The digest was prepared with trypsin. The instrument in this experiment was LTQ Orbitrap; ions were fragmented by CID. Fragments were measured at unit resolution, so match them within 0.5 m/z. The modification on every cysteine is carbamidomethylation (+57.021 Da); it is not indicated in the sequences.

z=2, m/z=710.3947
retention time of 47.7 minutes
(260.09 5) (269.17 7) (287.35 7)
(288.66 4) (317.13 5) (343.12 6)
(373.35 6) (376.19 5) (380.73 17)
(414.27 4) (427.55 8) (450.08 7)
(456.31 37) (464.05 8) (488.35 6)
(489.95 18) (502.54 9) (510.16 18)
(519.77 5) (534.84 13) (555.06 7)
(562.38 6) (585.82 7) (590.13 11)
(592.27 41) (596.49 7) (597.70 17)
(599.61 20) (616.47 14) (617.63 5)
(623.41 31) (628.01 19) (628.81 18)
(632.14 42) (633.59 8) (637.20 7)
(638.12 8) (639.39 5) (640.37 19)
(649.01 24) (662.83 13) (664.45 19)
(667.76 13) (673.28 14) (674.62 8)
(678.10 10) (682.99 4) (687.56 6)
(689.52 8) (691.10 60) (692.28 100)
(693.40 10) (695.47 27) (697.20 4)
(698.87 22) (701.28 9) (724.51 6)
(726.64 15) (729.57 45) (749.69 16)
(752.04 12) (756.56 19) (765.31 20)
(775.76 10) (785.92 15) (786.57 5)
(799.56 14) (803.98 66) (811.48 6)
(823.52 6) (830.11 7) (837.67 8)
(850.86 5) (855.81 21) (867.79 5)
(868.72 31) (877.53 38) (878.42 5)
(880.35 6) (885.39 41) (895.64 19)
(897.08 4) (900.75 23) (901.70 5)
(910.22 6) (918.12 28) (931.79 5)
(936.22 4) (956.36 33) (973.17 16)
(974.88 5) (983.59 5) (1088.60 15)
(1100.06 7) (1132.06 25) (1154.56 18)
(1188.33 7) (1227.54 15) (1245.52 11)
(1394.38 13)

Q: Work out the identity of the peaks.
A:
729.57  y(6)
885.39  y(8)
956.36  y(9)
632.14  y(11)++
464.05  b(4)
534.84  b(5)
592.27  b(6)
691.10  b(7)
803.98  b(8)
918.12  b(9)
1245.52  b(12)
1227.54  b(12)-H2O
701.28  precursor-H2O++

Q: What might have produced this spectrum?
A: GVFCAGVINTLLR
Match confidence: 99%

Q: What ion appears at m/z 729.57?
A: m/z 729.57 represents y(6), namely the last 6 residues (INTLLR), charge 1+.

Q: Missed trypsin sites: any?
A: The peptide contains none.

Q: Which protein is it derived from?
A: Putative patatin/cPLA2 family phospholipase (C8U37_10845, A0A2T5IKX4), residues 19 to 31.

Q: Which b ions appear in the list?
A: b4, b5, b6, b7, b8, b9 and b12.